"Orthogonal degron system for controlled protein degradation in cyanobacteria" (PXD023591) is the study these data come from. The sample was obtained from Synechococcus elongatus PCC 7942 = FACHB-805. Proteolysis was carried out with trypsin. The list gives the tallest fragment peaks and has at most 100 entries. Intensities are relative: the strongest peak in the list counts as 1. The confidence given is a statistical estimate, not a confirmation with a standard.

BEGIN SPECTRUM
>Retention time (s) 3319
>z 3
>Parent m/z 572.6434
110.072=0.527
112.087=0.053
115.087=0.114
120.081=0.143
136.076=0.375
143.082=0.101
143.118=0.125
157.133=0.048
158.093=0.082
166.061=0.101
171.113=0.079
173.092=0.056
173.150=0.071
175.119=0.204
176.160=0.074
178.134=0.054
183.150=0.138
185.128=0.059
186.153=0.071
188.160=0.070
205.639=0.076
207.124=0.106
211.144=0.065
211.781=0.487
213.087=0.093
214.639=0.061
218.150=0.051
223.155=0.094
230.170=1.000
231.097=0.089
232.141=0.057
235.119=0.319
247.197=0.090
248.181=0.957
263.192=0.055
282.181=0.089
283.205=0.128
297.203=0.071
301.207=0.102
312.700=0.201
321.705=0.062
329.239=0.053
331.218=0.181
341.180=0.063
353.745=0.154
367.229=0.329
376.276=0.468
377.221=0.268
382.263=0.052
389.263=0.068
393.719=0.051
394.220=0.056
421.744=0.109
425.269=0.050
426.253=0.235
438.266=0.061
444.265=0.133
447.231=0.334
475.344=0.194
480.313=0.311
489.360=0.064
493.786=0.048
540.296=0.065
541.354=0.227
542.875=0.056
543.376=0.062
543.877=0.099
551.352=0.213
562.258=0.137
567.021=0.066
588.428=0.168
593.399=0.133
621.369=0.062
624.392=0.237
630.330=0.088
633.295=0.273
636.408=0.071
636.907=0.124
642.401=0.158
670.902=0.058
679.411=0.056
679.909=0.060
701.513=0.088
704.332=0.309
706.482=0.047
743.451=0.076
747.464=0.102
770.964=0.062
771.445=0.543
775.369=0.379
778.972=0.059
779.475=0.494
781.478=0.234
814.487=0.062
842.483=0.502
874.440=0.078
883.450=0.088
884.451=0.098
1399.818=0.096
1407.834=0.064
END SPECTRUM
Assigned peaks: 175.119 y1 +R; 232.141 y2 +G; 447.231 y4 +SQ; 562.258 y5 +D; 633.295 y6 +A; 704.332 y7 +A; 775.369 y8 +A; 874.440 y9 +V; 331.218 b1 +(+229.16)-T; 541.354 b3 +PL; 642.401 b4 +T; 771.445 b5 +E; 842.483 b6 +A; 158.093 y1-NH3; 624.392 b4-H2O; 743.451 a5; 814.487 a6; 112.087 Imm-R-NH3; 230.170 whole tag
Sequence: (+229.16)-TPLTEAVAAADSQGR
Probability: 99%
Mods: a TMT 6/10/11-plex tag on the N-terminus | Molecular formula: C69[13C]4H123N20[15N]O26 | Mass error: +1.8 ppm | Backbone bonds with an ion: 12 of 14 | Residues the ladder does not order: P2-L3, S12-Q13